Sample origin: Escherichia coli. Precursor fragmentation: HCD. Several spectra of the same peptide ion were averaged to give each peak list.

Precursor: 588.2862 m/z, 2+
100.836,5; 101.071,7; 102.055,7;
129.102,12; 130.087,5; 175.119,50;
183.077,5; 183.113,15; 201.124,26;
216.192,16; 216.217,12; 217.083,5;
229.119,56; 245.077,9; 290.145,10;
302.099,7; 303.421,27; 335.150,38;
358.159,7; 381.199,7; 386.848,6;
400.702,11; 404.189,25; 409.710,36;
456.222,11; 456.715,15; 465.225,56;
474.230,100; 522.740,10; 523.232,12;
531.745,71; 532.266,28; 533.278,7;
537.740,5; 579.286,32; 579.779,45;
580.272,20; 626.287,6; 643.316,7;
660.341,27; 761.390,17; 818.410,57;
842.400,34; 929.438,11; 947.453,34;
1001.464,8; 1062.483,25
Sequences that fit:
1. LDEGTQKNDR | very high
Molecular formula: C46H78N16O20
Calculated mass: 1174.5578 Da
Bond coverage: 8 of 9
From protein: Thymidylate synthase (thyA, P0A884)
Residues: 12-21
Order taken from the database: Q6-K7
Interpreted peaks: 101.071 -> Imm-Q, 102.055 -> Imm-E, 175.119 -> y1, 201.124 -> a2, 217.083 -> int DE-CO, 229.119 -> b2, 245.077 -> int DE, 290.145 -> y2, 302.099 -> int DEG, 358.159 -> b3, 381.199 -> y6++, 400.702 -> y7-H2O++, 404.189 -> y3, 409.710 -> y7++, 465.225 -> y8-H2O++, 474.230 -> y8++, 522.740 -> y9-H2O++, 523.232 -> y9-NH3++, 531.745 -> y9++, 579.286 -> parent-H2O++, 579.779 -> parent-NH3++, 580.272 -> parent-NH3++ isotope, 626.287 -> b6-H2O, 643.316 -> y5-NH3, 660.341 -> y5, 761.390 -> y6, 818.410 -> y7, 929.438 -> y8-H2O, 947.453 -> y8, 1001.464 -> b9, 1062.483 -> y9